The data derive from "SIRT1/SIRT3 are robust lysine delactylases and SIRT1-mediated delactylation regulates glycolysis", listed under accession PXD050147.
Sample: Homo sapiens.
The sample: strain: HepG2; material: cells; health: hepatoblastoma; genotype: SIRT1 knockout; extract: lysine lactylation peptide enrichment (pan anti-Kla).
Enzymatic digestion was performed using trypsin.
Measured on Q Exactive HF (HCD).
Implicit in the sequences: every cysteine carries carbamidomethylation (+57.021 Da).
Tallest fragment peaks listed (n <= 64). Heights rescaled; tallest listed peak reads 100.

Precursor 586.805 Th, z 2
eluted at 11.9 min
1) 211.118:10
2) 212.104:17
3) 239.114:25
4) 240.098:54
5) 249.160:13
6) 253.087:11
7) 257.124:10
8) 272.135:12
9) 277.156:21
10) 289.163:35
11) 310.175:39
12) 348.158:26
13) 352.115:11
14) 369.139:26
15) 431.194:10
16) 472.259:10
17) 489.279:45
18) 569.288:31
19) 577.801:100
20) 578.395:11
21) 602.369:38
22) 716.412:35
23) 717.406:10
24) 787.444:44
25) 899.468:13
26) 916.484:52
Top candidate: QQEANLK[+72.0211]NR
P(correct): 90%
PTMs: lactylation on K7 | Chemical formula: C47H81N17O18 | Monoisotopic mass: 1171.5945 Da | Matched intensity: 70% | Bonds covered: 6 of 8 | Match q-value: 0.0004
Peak annotations: {"b2-H2O": 239.114, "b2-NH3": 240.098, "b2": 257.124, "y2-NH3": 272.135, "y2": 289.163, "b3-NH3": 369.139, "y3-NH3": 472.259, "y3": 489.279, "precursor-H2O^2+": 577.801, "y4": 602.369, "y5": 716.412, "y6": 787.444, "y7-NH3": 899.468, "y7": 916.484}